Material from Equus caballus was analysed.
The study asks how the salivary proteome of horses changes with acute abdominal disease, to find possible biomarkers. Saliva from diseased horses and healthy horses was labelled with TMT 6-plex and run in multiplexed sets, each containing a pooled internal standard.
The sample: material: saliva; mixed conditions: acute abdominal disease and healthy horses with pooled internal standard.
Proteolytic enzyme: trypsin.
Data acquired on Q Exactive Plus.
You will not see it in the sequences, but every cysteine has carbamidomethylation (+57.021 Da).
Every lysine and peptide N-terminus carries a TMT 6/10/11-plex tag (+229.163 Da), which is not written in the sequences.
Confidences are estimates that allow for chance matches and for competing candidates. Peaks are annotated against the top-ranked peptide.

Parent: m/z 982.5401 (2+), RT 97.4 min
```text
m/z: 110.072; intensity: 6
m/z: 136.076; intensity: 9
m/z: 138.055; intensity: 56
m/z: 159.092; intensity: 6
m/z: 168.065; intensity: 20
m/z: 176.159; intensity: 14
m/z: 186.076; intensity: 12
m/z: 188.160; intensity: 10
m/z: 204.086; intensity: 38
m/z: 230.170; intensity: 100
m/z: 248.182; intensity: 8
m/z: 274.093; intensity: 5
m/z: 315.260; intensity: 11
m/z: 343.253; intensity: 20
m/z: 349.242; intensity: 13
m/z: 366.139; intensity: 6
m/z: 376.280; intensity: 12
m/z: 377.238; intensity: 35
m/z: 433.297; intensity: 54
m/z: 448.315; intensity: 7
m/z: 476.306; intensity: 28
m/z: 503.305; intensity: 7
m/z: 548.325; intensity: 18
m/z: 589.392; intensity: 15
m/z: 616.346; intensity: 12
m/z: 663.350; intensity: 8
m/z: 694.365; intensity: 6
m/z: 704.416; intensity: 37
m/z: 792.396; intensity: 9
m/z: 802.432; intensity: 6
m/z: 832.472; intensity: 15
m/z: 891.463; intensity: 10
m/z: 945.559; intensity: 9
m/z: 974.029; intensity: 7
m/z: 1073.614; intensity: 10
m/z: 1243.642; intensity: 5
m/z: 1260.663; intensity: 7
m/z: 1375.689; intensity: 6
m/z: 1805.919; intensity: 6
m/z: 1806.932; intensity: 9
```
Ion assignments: 230.170 -> whole tag, 433.297 -> y2, 704.416 -> b4, 377.238 -> b1, 476.306 -> b2, 548.325 -> y3, 832.472 -> b5, 589.392 -> b3, 349.242 -> a1, 376.280 -> y1, 1073.614 -> b7, 891.463 -> y6, 792.396 -> y5, 945.559 -> b6, 663.350 -> y4, 974.029 -> precursor-NH3(2+), 448.315 -> a2, 1260.663 -> y9, 1375.689 -> y10, 1243.642 -> y9-NH3
Leading candidate: FVIDQLQVEDDGK
Confidence: 99%
Competing matches: none close
Molecular formula: C82[13C]8H144N18[15N]2O28
Monoisotopic mass: 1963.0668 Da
Error: -0.6 ppm
Intensity explained: 60%
Cleavages seen: 12 of 12
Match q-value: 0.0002
Protein: Polymeric immunoglobulin receptor (PIGR, A0A9L0T780)
Neutral mass: 1963.066 Da
Residues whose order the peaks leave open: none